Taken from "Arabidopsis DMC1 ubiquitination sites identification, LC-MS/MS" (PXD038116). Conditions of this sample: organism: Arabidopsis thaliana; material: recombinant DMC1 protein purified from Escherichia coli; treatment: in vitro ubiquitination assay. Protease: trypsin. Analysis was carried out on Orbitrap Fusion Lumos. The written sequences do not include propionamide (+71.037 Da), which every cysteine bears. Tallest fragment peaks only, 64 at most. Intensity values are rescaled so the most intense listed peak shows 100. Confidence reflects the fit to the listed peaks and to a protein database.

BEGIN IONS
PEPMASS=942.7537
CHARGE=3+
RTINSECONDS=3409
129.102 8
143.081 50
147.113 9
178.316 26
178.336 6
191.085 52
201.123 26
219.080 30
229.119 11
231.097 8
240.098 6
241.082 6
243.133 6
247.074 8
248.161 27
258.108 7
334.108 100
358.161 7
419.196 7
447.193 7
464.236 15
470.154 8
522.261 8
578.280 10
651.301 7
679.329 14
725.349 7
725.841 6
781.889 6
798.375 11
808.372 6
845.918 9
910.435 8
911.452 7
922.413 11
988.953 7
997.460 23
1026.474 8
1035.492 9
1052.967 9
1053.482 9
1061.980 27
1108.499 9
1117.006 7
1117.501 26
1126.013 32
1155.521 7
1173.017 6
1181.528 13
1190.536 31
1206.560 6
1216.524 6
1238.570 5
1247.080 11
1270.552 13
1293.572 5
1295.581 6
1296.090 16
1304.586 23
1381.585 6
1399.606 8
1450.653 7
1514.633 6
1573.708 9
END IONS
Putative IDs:
  SMDLEQECEQLREELNETNSETK, probability 99%
Error: +2.2 ppm
Intensity explained: 76%
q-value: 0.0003
Observed mass: 2825.239 Da
Labelled peaks: y1 +K at 147.11, y2 +T at 248.16, y4 +SE at 464.24, y5 +N at 578.28, y6 +T at 679.33, y7 +E at 808.37, y8 +N at 922.41, y9 +L at 1035.49, y11 +EE at 1293.57, y12^2+ +R at 725.35, y13^2+ +L at 781.89, y14^2+ +Q at 845.92, y15^2+ +E at 910.44, y16^2+ +C at 997.46, y17^2+ +E at 1061.98, y18^2+ +Q at 1126.01, y19^2+ +E at 1190.54, y20^2+ +L at 1247.08, y21^2+ +D at 1304.59, b2 +SM at 219.08, b3 +D at 334.11, b4 +L at 447.19, y1-H2O at 129.10, y16-NH3^2+ at 988.95, y17-H2O^2+ at 1052.97, y17-NH3^2+ at 1053.48, y18-H2O^2+ at 1117.01, y18-NH3^2+ at 1117.50, y19-H2O^2+ at 1181.53, y20-NH3^2+ at 1238.57, y21-H2O^2+ at 1295.58, y21-NH3^2+ at 1296.09, b19-H2O^2+ at 1173.02, b20-H2O^2+ at 1216.52, a2 at 191.09, a4 at 419.20, internal DL-CO at 201.12, internal DL at 229.12, internal ET at 231.10, internal EQ-H2O at 240.10, internal LE at 243.13, internal MD at 247.07, internal EQ at 258.11, internal DLE at 358.16